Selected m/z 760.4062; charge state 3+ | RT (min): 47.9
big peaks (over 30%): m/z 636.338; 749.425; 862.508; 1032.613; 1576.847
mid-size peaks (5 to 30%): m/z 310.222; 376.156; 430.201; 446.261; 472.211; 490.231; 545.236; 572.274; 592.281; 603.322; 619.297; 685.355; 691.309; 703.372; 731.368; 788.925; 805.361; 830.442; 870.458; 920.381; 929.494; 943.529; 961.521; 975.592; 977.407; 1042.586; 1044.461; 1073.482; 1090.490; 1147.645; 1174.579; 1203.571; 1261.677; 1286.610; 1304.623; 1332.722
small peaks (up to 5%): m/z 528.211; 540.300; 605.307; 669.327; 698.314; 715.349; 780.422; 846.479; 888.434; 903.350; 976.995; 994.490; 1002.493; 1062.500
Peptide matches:
1. LTIPDYPFANDGLILW[Trp->Kynurenin]DAIK (90%)
Theoretical neutral mass: 2278.1885 Da
Precursor mass error: +3.6 ppm
Explained intensity: 64%
Bond coverage: 11 of 19
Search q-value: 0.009
Peak annotations: y6 at 749.425; y7 at 862.508; y5 at 636.338; y14 at 1576.847; y9 at 1032.613; y12 at 1332.722; b12 at 1304.623; y11 at 1261.677; y10 at 1147.645; b12-H2O at 1286.610; b6-H2O at 685.355; b6 at 703.372; PFAND internal at 545.236; y4 at 446.261; PDYPFA internal at 691.309; LW[Trp->Kynurenin]DA internal at 490.231; y14++ at 788.925; y8 at 975.592; y15++ at 870.458; b5 at 540.300

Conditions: The biological source of the sample is Arabidopsis thaliana. The sample: strain: Col-0; time: 2.5 weeks growth; medium: soil, 16 hour photoperiod. Protein cleavage by trypsin. Spectra from Q Exactive.